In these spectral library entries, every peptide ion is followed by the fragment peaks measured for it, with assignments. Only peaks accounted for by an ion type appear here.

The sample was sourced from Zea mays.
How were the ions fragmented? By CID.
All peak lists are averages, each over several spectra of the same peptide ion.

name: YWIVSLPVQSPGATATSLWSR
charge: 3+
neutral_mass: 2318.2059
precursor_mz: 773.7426
masses: [322.1490,325.1819,350.1427,463.2271,562.2939,573.7906,617.3053,631.3133,648.3382,649.3274,744.3962,749.3864,762.4076,770.3927,770.8842,779.3929,820.4219,921.4677,922.4652,1049.5227,1146.5746,1233.6077]
heights: [26,31,61,49,34,100,45,21,35,33,61,58,53,22,22,84,46,44,49,31,67,28]
ann: ["a(2)","internal-PVQ","b(2)","b(3)","b(4)","y(11)++","y(12)++","b(5)-H2O","y(5)","b(5)","b(6)-H2O","y(6)","b(6)","y(15)-H2O++","y(15)-NH3++","y(15)++","y(7)","y(8)","y(8) 13C","y(10)","y(11)","y(12)"]
Conf.: confident, 99%

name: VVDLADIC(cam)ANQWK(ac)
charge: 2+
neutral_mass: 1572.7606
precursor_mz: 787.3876
masses: [314.1644,358.1677,375.1979,399.2153,399.2572,415.1750,427.2473,474.1660,485.2414,486.2279,498.2828,503.2555,595.2969,613.3093,617.2989,671.3012,688.3294,698.3945,708.3857,726.3907,831.3296,832.3466,848.3584,886.4272,944.4132,957.4633,961.4357,1059.4390,1182.5275,1199.5601,1200.5581]
heights: [61,17,89,36,23,42,22,28,30,24,29,34,19,100,33,16,34,12,14,57,20,12,54,22,14,29,14,12,14,13,18]
ann: ["b(3)","y(2)-NH3","y(2)","internal-VDLA","a(4)","internal-DLAD","b(4)","internal-C(cam)ANQ","y(3)-H2O","y(3)-NH3","b(5)","y(3)","b(6)-H2O","b(6)","y(4)","y(5)-NH3","y(5)","a(7)","b(7)-H2O","b(7)","y(6)-NH3","y(6)-NH3 13C","y(6)","b(8)","y(7)-NH3","b(9)","y(7)","y(8)-NH3","b(11)-NH3","b(11)","b(11) 13C"]
Conf.: confident, 99%

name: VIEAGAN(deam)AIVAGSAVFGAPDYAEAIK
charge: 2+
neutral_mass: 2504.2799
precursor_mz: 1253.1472
masses: [531.3022,541.2892,656.3125,727.3547,840.4373,906.4441,939.5089,977.4805,1010.5449,1034.5042,1047.0179,1147.0593,1181.5726,1182.5714,1324.6973,1325.6992,1471.7594]
heights: [24,55,24,97,88,100,51,38,60,54,36,29,40,43,18,19,19]
ann: ["y(5)","b(6)","b(7)","b(8)","b(9)","y(8)","b(10)","y(9)","b(11)","y(10)","y(22)++","y(24)++","y(11)","y(11) 13C","b(15)","b(15) 13C","b(16)"]
Conf.: confident, 99%

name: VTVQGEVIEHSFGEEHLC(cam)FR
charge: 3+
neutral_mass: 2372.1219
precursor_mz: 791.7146
masses: [282.1749,482.2094,595.2915,641.2790,691.9784,709.8066,724.9981,732.3494,758.6817,774.3271,785.6996,830.8695,880.4021,944.9243,945.4261,973.4322,1028.9510,1037.4615,1047.4525,1086.9940,1137.5240]
heights: [20,12,13,13,22,17,48,15,27,18,16,24,25,17,21,100,35,72,11,50,13]
ann: ["b(3)-H2O","y(3)","y(4)","y(10)++","y(17)+++","y(11)++","y(18)+++","y(5)","y(19)+++","y(12)++","prec-H2O+++","y(13)++","y(14)++","y(15)++","y(15)++ 13C","y(16)++","y(17)-NH3++","y(17)++","y(8)","y(18)++","y(19)++"]
Conf.: confident, 99%